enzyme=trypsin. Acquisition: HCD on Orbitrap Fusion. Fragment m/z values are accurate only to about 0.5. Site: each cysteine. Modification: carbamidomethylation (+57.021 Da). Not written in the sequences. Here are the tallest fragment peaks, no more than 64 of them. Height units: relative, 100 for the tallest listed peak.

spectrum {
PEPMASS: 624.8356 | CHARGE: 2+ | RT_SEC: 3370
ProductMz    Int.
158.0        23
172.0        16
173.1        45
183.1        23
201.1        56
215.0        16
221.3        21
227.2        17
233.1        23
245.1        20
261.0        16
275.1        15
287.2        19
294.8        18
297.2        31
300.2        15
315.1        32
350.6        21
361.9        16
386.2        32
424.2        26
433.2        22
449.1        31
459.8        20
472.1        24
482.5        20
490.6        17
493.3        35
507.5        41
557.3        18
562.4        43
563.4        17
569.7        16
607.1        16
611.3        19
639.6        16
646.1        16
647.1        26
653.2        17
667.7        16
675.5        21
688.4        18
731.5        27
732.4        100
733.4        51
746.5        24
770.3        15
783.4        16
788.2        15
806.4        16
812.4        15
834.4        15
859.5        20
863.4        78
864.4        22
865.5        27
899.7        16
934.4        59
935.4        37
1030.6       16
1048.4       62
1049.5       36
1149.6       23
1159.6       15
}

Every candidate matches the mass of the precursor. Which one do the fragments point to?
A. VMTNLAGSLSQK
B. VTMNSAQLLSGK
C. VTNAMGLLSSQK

VTNAMGLLSSQK, choice C. The counts of b and y ions that match are 4 for A, 4 for B and 13 for C.

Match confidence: high, 99%
Identified fragments: 173.1 [a2], 183.1 [b2-18], 201.1 [b2], 275.1 [y2], 287.2 [a3], 297.2 [b3-18], 315.1 [b3], 386.2 [b4], 449.1 [y4], 562.4 [y5], 563.4 [y5 M+1], 732.4 [y7], 733.4 [y7 M+1], 783.4 [b8-17], 863.4 [y8], 864.4 [y8 M+1], 934.4 [y9], 935.4 [y9 M+1], 1048.4 [y10], 1049.5 [y10 M+1], 1149.6 [y11]